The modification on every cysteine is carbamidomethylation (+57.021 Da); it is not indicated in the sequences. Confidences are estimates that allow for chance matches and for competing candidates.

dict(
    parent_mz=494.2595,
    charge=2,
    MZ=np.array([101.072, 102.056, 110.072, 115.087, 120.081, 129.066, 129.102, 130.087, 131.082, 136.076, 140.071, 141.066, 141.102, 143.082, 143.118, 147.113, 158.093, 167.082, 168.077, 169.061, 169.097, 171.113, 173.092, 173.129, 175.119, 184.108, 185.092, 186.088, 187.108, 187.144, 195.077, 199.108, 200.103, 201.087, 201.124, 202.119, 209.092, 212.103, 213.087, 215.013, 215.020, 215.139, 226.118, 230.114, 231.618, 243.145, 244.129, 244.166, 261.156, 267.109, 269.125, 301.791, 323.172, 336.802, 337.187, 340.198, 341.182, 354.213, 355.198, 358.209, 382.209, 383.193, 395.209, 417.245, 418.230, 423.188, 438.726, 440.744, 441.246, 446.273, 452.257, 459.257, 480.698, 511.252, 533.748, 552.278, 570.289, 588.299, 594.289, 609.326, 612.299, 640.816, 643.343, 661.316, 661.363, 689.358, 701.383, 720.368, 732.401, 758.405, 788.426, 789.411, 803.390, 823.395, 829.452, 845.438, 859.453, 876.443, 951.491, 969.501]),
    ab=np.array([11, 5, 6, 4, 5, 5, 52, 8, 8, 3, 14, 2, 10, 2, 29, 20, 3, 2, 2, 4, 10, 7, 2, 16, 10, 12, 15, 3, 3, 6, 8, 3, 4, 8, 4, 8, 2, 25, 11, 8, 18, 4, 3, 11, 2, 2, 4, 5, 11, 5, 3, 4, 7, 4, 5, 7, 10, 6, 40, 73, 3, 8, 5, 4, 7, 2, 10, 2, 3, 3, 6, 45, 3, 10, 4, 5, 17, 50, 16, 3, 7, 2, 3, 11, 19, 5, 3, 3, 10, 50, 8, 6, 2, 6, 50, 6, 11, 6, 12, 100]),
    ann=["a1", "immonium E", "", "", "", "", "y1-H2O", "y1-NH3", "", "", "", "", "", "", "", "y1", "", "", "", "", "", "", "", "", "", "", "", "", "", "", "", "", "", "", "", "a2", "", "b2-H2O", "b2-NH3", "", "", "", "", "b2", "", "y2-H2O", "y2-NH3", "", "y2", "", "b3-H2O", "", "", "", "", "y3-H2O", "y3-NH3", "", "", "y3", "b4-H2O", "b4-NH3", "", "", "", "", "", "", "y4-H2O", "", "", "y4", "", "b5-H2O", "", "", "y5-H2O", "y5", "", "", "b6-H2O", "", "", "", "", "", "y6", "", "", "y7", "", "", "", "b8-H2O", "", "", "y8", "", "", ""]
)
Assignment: QTGIETPNK - confident, 99%
Modified residues: none
Elemental formula: C41H70N12O16
Matched intensity: 43%
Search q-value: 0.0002
Measured neutral mass: 986.504 Da

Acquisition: The sample is from Homo sapiens. Conditions of this sample: strain: HEK293; material: cell lysate pull-down (bound fraction); extract: nanotrap immunoprecipitation. Digestion protease: trypsin. Measurements were performed with Q Exactive HF as the instrument. Peaks come from MaxQuant's processed lists, in which most multiply charged fragments are given as 1+.